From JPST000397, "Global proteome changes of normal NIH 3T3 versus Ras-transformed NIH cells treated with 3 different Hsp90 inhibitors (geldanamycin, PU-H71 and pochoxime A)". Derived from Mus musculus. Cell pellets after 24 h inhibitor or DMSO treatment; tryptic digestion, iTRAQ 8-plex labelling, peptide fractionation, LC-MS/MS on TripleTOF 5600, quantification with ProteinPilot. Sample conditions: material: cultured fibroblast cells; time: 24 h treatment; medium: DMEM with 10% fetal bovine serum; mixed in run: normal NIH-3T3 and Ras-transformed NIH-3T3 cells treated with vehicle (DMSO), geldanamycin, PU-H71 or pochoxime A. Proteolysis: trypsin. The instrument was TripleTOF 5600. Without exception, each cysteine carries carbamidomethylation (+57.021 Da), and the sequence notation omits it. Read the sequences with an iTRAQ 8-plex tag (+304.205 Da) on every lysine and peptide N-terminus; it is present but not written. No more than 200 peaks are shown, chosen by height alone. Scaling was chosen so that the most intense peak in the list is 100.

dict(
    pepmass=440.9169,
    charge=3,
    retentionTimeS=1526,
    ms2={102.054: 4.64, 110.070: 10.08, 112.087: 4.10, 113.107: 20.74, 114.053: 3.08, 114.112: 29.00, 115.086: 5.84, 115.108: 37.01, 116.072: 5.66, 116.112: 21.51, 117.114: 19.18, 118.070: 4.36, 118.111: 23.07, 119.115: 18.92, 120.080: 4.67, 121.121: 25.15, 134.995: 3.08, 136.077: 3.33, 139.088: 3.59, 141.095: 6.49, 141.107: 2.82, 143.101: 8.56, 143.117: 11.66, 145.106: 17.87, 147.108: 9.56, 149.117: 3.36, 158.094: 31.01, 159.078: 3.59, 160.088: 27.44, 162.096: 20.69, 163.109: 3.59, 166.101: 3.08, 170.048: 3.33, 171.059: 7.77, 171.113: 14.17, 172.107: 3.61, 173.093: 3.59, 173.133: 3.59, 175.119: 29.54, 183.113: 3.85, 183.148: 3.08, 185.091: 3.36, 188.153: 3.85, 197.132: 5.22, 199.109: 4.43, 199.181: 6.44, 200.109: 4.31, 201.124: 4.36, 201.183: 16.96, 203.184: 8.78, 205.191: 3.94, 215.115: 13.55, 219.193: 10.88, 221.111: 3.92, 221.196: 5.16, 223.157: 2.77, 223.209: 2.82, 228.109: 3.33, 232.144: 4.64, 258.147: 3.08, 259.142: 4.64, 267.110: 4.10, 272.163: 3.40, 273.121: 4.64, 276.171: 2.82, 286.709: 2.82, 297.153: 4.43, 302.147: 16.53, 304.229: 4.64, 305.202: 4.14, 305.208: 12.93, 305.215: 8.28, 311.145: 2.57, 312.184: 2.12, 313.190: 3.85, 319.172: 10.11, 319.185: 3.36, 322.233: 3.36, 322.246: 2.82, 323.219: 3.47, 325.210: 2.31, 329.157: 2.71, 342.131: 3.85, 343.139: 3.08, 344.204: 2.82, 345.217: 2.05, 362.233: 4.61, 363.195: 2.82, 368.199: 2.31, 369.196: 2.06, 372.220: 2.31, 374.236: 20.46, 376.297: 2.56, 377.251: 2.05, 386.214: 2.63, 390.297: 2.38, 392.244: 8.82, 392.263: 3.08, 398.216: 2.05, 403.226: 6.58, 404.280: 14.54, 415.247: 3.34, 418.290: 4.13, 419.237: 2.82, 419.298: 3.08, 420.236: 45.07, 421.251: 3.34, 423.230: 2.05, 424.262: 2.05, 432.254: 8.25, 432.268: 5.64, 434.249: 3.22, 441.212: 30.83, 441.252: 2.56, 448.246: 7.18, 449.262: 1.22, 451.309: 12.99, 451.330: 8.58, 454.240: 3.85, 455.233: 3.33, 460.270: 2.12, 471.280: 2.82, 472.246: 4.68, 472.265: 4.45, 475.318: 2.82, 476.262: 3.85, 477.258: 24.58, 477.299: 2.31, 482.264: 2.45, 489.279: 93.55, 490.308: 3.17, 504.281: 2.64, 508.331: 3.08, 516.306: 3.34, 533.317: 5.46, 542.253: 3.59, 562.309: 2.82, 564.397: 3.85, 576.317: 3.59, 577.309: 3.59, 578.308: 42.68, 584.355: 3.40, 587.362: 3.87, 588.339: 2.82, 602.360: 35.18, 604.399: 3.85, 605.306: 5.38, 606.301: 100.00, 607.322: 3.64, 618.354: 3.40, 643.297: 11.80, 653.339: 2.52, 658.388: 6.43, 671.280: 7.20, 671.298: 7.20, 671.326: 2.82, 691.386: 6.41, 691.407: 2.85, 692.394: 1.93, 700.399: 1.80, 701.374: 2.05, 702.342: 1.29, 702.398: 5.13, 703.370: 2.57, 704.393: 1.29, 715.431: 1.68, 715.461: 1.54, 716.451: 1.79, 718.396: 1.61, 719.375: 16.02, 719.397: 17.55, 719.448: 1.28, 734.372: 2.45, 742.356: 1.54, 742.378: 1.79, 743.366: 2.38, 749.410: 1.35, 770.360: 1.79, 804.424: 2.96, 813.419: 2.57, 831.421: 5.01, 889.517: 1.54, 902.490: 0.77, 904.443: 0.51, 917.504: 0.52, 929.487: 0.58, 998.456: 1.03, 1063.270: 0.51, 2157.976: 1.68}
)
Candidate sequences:
  DGEIIGLSGR, probability 0.99
Elemental formula: C49[13C]7H97N16[15N]O19; Error: -4.8 ppm; Intensity explained: 53%; Bond coverage: 9 of 9; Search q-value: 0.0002; Neutral mass: 1319.729 Da; Order taken from the database: none
Assigned peaks: {"102.05": "imm. E", "112.09": "imm. R-NH3", "113.11": "tag reporter", "114.11": "tag reporter", "115.11": "tag reporter", "116.11": "tag reporter", "117.11": "tag reporter", "118.11": "tag reporter", "119.12": "tag reporter", "121.12": "tag reporter", "143.12": "internal IG-CO", "158.09": "y1-NH3", "160.09": "y3++", "171.11": "internal IG", "175.12": "y1", "183.11": "internal LS-H2O", "201.12": "internal LS", "215.12": "y2-NH3", "232.14": "y2", "302.15": "y3-NH3", "319.17": "y3", "392.24": "a1", "420.24": "b1", "432.25": "y4", "449.26": "a2", "472.25": "y5-NH3", "477.26": "b2", "489.28": "y5", "578.31": "a3", "584.36": "y6-H2O", "602.36": "y6", "606.30": "b3", "691.39": "a4", "692.39": "a4 M+1", "701.37": "b4-H2O", "715.43": "y7", "719.40": "b4"}